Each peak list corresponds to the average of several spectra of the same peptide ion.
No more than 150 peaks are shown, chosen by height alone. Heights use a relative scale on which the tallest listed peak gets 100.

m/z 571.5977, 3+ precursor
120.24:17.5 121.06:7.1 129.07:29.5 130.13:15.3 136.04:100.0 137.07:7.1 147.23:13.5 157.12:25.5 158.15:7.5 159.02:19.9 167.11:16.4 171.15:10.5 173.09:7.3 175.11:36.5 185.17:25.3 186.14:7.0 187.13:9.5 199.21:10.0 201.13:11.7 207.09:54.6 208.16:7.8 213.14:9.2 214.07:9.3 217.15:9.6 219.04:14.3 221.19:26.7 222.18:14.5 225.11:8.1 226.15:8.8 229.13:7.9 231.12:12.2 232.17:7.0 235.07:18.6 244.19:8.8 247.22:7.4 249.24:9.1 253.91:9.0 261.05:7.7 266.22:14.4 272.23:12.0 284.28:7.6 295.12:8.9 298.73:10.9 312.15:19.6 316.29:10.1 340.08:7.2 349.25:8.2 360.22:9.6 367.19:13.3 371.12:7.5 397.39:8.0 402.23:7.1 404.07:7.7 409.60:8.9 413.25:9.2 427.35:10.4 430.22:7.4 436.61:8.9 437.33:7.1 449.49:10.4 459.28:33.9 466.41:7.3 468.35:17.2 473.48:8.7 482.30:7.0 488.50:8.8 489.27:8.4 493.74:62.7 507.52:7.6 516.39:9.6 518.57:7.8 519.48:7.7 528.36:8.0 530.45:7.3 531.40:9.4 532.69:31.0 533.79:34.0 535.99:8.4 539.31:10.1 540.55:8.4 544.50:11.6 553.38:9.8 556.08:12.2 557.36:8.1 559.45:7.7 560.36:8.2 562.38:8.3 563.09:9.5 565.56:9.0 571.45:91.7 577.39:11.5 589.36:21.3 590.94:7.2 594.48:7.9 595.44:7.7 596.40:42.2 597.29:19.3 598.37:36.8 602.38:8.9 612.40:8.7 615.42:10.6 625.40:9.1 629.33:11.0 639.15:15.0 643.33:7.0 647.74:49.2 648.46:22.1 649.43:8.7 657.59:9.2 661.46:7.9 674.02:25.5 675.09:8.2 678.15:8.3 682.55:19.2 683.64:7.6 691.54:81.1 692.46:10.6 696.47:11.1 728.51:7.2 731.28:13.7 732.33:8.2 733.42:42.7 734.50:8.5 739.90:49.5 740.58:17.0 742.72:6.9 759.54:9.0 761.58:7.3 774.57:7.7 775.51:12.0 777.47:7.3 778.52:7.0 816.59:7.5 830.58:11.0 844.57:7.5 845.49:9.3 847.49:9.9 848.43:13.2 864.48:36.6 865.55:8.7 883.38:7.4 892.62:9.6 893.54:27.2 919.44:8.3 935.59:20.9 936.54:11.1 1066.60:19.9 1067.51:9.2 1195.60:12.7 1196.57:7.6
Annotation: imm F = 120.24, imm Y = 136.04, y1+ = 175.11, a2+ = 207.09, b2-H2O+ = 217.15, y2+ = 312.15, y3+ = 459.28, y7++ = 468.35, y12+++ = 493.74, y8++ = 533.79, b10++ = 559.45, y4+ = 596.40, y4+ isotope = 597.29, y9++ = 598.37, b6-H2O+ = 629.33, y10++ = 647.74, y11++ = 691.54, y5+ = 733.42, y5+ isotope = 734.50, y12++ = 739.90, y13++ = 775.51, y6-NH3+ = 847.49, y6+ = 864.48, y6+ isotope = 865.55, y7+ = 935.59, y7+ isotope = 936.54, y8+ = 1066.60, y8+ isotope = 1067.51, y9+ = 1195.60, y9+ isotope = 1196.57
Match: YAPSVEMAMHHFHR
Reliability: 99%
Elemental formula: C76H109N23O19S2 | Matched intensity: 39% | Backbone bonds with an ion: 13 of 13

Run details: Sample source (organism): Zea mays. Fragmentation = HCD. Fragment tolerance: 0.5 m/z.